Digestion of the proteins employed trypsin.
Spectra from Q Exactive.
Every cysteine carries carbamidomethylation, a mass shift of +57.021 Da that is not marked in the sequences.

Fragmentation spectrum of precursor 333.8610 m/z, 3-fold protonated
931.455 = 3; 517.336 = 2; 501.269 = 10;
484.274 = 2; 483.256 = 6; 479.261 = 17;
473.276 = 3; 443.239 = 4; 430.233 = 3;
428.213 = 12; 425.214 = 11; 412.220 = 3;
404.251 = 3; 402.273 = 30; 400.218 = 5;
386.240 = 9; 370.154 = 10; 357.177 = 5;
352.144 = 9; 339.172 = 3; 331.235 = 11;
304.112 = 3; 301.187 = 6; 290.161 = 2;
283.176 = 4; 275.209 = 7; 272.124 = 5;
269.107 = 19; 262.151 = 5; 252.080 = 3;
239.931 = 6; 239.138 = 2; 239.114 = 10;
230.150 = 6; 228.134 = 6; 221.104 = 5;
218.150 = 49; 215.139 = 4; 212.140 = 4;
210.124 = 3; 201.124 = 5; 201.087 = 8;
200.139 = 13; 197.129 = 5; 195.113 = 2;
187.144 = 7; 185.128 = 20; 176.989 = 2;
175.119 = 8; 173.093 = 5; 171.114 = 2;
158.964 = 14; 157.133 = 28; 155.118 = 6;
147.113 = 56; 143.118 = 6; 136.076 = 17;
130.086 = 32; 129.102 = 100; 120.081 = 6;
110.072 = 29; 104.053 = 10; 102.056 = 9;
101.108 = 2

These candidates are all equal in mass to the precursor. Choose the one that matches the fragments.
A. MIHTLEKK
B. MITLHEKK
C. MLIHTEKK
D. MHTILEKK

D. How many b and y ions match? 4 for A, 3 for B, 3 for C and 6 for D.

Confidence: 99%
Peak identities: [(101.108, "imm K"), (102.056, "imm E"), (104.053, "imm M"), (110.072, "imm H"), (129.102, "y(1)-H2O+"), (130.086, "y(1)-NH3+"), (147.113, "y(1)+"), (269.107, "b(2)+"), (275.209, "y(2)+"), (352.144, "b(3)-H2O+"), (370.154, "b(3)+"), (386.240, "y(3)-H2O+"), (404.251, "y(3)+"), (517.336, "y(4)+")]
Further peaks fit a co-eluting peptide: TKAEAVALAK (3+), giving y(2)+ 218.150, b(2)+ 230.150, b(3)+ 301.187, y(3)+ 331.235, y(4)+ 402.273, b(4)+ 430.233, b(5)+ 501.269